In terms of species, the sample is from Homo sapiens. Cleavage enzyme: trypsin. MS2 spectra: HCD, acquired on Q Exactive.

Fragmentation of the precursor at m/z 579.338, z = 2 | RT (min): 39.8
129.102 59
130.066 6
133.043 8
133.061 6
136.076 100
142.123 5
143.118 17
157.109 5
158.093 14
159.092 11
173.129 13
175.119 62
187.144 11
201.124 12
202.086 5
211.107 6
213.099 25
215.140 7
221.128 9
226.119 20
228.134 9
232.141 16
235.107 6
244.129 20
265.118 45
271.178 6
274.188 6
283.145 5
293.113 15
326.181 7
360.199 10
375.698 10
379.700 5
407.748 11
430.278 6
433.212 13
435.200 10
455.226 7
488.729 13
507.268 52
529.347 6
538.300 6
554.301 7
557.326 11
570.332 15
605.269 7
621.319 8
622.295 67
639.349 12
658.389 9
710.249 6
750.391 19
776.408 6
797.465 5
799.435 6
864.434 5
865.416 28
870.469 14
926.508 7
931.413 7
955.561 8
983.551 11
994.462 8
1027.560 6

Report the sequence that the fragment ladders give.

The precursor appears at m/z 579.338 with charge 2+; its neutral mass is 1156.661 Da.

y series, read from the C-terminus, starting from water plus a proton (19.018):
y1 175.119: +156.101 = R
y(n) 430.278: +255.159 = possibly R + V (order not shown)
y(n) 529.347: +99.069 = V
y(n) 658.389: +129.042 = E
From the final y ion to the full peptide (MH+): 499.28 = an open gap

b series | from N-terminus | start H+ (1.007):
b2 215.140: +214.133 = possibly L/I + T (order not shown)
b(n) 799.435: +584.295 = an open gap
b(n) 870.469: +71.034 = A
b(n) 983.551: +113.082 = L/I
Final b -> MH+ less water: 156.11 = R

From b 215.140, y 658.389 and the neutral mass: 285.15 = possibly E + R, or V + W (order not shown)
From b 799.435, y 430.278 and the neutral mass: 71.04 = A

So far the sequence reads [214.133 Da][285.15 Da]EVAALR, with masses in place of the unread parts. L = Leu or Ile.

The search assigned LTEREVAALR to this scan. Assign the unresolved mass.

The gap of 214.133 is LT, calculated 214.132.
The gap of 285.15 is ER, calculated 285.144.
The peptide's calculated mass is 1156.656 Da.

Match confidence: 99%
Marked peaks:
| m/z | ion |
|---|---|
| 175.119 | y1 |
| 570.332 | precursor-18^2+ |
| 870.469 | b8 |
| 158.093 | y1-17 |
| 187.144 | a2 |
| 983.551 | b9 |
| 407.748 | y7^2+ |
| 658.389 | y6 |
| 955.561 | a9 |
| 926.508 | y8-17 |
| 215.140 | b2 |
| 799.435 | b7 |
| 430.278 | y4 |
| 1027.560 | y9-17 |
| 529.347 | y5 |
| 271.178 | y2-17 |
| 797.465 | y7-17 |
| 157.109 | y1-18 |